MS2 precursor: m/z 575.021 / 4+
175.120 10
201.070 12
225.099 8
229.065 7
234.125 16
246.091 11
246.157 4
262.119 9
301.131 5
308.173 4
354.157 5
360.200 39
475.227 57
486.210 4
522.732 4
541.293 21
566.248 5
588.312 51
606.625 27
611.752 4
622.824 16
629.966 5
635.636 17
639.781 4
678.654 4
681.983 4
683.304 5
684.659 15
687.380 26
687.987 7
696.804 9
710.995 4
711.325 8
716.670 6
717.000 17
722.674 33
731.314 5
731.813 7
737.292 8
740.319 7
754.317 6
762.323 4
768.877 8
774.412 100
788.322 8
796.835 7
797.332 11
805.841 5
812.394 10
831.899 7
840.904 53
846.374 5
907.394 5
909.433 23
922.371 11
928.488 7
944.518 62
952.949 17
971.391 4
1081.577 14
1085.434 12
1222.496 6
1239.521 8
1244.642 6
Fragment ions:
mz,ion
175.120,y1
246.157,y2
360.200,y3
475.227,y4
588.312,y5
687.380,y6
774.412,y7
944.518,y8
1081.577,y9
541.293,y9²⁺
1244.642,y10
622.824,y10²⁺
768.877,y12²⁺
812.394,y13²⁺
840.904,y14²⁺
909.433,y15²⁺
606.625,y15³⁺
952.949,y16²⁺
635.636,y16³⁺
684.659,y17³⁺
722.674,y18³⁺
246.091,b2
762.323,b12²⁺
805.841,b13²⁺
831.899,y14-H2O²⁺
229.065,b2-NH3
796.835,b13-H2O²⁺
797.332,b13-NH3²⁺
846.374,b14-H2O²⁺
225.099,int(SH)
234.125,int(NF-CO)
262.119,int(NF)
301.131,int(YH)
308.173,int(HK[Acetyl])
486.210,int(NFSH)
Proposed sequence: MNFSHGSYEYHK[Acetyl]SVIDNAR
Confidence: confident, 99%
Close rivals: none in contention
Mods: acetylation on K12; Molecular formula: C100H145N29O32S; Theoretical neutral mass: 2296.0331 Da; Share of listed intensity explained: 79%; Bond coverage: 17 of 18; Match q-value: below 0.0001; Source protein: Pyruvate kinase 1 (CDC19, P00549); Organism: Saccharomyces cerevisiae; Neutral mass: 2296.055 Da; Order taken from the database: Y8-E9

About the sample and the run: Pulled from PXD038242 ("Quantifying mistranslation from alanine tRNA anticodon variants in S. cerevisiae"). Species of origin: Saccharomyces cerevisiae. Experimental condition: material: cells; medium: medium lacking leucine and uracil. The peptides come from proteins digested with trypsin. Run on Orbitrap Eclipse, fragmented with HCD.